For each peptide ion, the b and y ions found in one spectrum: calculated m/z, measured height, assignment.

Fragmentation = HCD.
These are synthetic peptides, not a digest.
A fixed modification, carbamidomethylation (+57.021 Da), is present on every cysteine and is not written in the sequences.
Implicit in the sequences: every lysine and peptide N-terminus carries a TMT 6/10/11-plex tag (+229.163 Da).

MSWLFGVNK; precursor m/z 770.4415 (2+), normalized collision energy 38
361.211: I = 0.94 b(1); 376.276: I = 0.60 y(1); 448.243: I = 1.00 b(2); 490.319: I = 0.80 y(2); 589.387: I = 0.22 y(3); 634.322: I = 0.92 b(3); 646.409: I = 0.85 y(4); 747.406: I = 0.77 b(4)
793.477: I = 0.79 y(5); 894.474: I = 0.30 b(5); 906.561: I = 0.32 y(6); 951.496: I = 0.32 b(6); 1050.564: I = 0.18 b(7); 1092.640: I = 0.14 y(7); 1164.607: I = 0.07 b(8); 1179.672: I = 0.22 y(8)

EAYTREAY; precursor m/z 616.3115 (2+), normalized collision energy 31
182.081: I = 0.49 y(1); 253.118: I = 0.30 y(2); 359.213: I = 0.57 b(1); 425.735: I = 0.62 b(5)(2+); 430.250: I = 0.36 b(2); 490.256: I = 0.58 b(6)(2+); 525.775: I = 0.59 b(7)(2+); 538.262: I = 0.10 y(4)
593.313: I = 0.98 b(3); 639.310: I = 0.14 y(5); 694.361: I = 0.49 b(4); 802.373: I = 0.27 y(6); 873.410: I = 1.00 y(7)

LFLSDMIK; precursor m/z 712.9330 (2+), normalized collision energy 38
343.254: I = 1.00 b(1); 376.276: I = 0.82 y(1); 489.360: I = 0.25 y(2); 490.323: I = 0.67 b(2); 603.407: I = 0.35 b(3); 620.400: I = 0.75 y(3); 690.439: I = 0.13 b(4); 735.427: I = 0.17 y(4)
805.466: I = 0.67 b(5); 822.459: I = 0.39 y(5); 935.543: I = 0.23 y(6); 936.506: I = 0.28 b(6); 1049.590: I = 0.14 b(7); 1082.612: I = 0.30 y(7)

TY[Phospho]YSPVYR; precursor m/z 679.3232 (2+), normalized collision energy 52
175.119: I = 1.00 y(1); 331.218: I = 0.62 b(1); 338.182: I = 0.20 y(2); 437.251: I = 0.04 y(3); 534.303: I = 0.18 y(4); 574.248: I = 0.43 b(2); 621.336: I = 0.06 y(5); 737.311: I = 0.19 b(3)
784.399: I = 0.02 y(6); 824.343: I = 0.05 b(4)